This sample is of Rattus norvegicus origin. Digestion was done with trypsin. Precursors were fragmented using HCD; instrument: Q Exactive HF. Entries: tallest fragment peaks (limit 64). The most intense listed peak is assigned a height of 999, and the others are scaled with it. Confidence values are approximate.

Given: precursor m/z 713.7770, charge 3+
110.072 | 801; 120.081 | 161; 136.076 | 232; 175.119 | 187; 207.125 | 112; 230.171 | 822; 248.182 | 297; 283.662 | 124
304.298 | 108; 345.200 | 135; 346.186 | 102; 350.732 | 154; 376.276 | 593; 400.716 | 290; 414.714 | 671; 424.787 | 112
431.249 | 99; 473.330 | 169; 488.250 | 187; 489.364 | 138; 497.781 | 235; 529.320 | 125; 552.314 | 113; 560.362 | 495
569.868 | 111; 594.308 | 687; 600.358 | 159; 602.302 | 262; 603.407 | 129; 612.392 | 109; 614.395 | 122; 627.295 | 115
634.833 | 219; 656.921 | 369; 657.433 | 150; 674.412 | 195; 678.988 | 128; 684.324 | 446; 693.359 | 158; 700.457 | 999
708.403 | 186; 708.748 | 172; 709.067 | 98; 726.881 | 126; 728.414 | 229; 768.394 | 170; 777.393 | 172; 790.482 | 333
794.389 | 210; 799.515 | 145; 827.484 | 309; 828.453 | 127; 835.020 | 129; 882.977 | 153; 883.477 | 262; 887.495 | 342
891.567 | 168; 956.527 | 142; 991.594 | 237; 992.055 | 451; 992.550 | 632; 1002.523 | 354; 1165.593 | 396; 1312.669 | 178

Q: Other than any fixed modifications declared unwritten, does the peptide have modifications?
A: Yes: a TMT 6/10/11-plex tag on the N-terminus, a TMT 6/10/11-plex tag on K12 and a TMT 6/10/11-plex tag on K15.

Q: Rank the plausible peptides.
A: [TMT6plex]-DLAAGAVPANLK[TMT6plex]PSK[TMT6plex], secure

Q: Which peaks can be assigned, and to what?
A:
230.171  cleaved tag
345.200  b1
376.276  y1
529.320  b3
560.362  y3
600.358  b4
656.921  y8++
728.414  b6
790.482  b12++
827.484  b7
Further peaks fit a co-eluting peptide: [TMT6plex]-NSYPHFYDGSEIVVAGR/3 at m/z 714.03, with y1 175.119, b2 431.249, b3 594.308, y6 614.395, y9 887.495, y10 1002.523, y11 1165.593